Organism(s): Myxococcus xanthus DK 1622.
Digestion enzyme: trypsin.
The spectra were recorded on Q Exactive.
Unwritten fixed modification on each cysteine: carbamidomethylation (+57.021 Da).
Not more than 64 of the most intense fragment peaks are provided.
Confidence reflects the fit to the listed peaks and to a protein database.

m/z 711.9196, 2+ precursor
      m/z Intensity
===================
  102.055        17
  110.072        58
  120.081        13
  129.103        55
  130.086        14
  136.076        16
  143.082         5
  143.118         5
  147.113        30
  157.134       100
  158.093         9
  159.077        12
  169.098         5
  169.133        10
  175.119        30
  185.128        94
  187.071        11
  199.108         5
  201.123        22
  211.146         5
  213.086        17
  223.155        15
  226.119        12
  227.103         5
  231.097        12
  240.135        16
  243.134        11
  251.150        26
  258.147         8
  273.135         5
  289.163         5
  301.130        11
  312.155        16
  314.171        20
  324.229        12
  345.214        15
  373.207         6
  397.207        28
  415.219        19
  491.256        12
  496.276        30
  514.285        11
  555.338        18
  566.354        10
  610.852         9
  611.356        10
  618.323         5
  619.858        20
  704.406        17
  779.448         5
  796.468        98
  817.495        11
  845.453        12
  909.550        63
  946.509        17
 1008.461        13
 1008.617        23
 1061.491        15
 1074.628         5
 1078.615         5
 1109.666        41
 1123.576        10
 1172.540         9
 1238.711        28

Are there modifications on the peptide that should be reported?
No modifications to list.

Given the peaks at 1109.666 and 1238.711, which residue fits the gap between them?
Observed difference: 129.045. Matching residue: glutamate (E). Residue mass: 129.043.

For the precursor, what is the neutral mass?
M = (m/z − 1.00728) × 2 = 1421.825 Da.

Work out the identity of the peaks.
147.113 -> y1; 345.214 -> y3; 796.468 -> y7; 909.550 -> y8; 1008.617 -> y9; 1109.666 -> y10; 555.338 -> y10 2+; 1238.711 -> y11; 619.858 -> y11 2+; 185.128 -> b2; 314.171 -> b3; 415.219 -> b4; 514.285 -> b5; 1078.615 -> b10; 129.103 -> y1-H2O; 130.086 -> y1-NH3; 779.448 -> y7-NH3; 610.852 -> y11-H2O 2+; 397.207 -> b4-H2O; 496.276 -> b5-H2O; 157.134 -> a2; 199.108 -> internal PT; 201.123 -> internal TV; 211.146 -> internal LP; 213.086 -> internal ET-H2O; 231.097 -> internal ET; 243.134 -> internal LE; 102.055 -> E immonium; 611.356 -> y11-H2O 2+ isotope

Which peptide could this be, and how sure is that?
ALETVLPRPTPTK (99%)

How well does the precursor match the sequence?
Calculated m/z 711.9194 implies an error of +0.3 ppm.

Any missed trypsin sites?
None.

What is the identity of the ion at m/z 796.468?
m/z 796.468 is assigned as y7, that is, the last 7 residues (PRPTPTK), charge 1+.